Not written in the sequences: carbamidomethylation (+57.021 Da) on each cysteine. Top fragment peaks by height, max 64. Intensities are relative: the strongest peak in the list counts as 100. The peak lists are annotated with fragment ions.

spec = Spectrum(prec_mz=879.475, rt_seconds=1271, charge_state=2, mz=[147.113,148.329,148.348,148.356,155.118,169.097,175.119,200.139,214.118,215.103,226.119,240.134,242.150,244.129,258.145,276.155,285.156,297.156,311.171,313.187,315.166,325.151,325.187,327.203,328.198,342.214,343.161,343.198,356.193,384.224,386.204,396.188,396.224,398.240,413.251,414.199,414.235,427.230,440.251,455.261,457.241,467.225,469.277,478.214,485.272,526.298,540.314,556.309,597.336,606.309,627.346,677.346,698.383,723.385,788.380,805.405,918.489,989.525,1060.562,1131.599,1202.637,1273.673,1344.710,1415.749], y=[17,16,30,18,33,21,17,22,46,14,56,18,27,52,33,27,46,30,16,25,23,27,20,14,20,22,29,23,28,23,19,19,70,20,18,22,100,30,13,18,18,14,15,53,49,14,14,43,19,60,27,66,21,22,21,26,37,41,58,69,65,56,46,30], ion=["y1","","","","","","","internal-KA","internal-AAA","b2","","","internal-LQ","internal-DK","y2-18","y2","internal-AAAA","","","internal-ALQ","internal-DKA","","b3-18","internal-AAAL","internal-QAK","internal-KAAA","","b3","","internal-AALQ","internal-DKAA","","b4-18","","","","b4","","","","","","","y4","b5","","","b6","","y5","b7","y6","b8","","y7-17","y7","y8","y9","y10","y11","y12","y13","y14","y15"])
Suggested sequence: VDKAAAAAAALQAKSDEK
Match confidence: firm
Modified residues: none; Formula: C74H128N22O27; Calculated mass: 1756.9319 Da; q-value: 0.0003; Protein: Large ribosomal subunit protein uL4 (RPL4, P36578); Organism: Homo sapiens; Measured neutral mass: 1756.935 Da; Residues the ladder does not order: V1-D2, S15-D16

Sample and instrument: This sample is of Homo sapiens origin. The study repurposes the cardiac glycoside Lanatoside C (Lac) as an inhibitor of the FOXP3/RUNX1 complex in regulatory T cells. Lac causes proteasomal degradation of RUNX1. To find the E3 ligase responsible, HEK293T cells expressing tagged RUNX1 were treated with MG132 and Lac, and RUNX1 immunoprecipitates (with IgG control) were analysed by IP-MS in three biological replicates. Recorded for this sample: strain: HEK293T expressing RUNX1-Clu-Myc; genotype: overexpression of RUNX1-Clu-Myc; treatment: MG132 then Lanatoside C; dose: MG132 5 µM; time: MG132 1 h, then Lanatoside C 6 h. Digestion was done with trypsin. Instrument and fragmentation method: Orbitrap Fusion Lumos, HCD.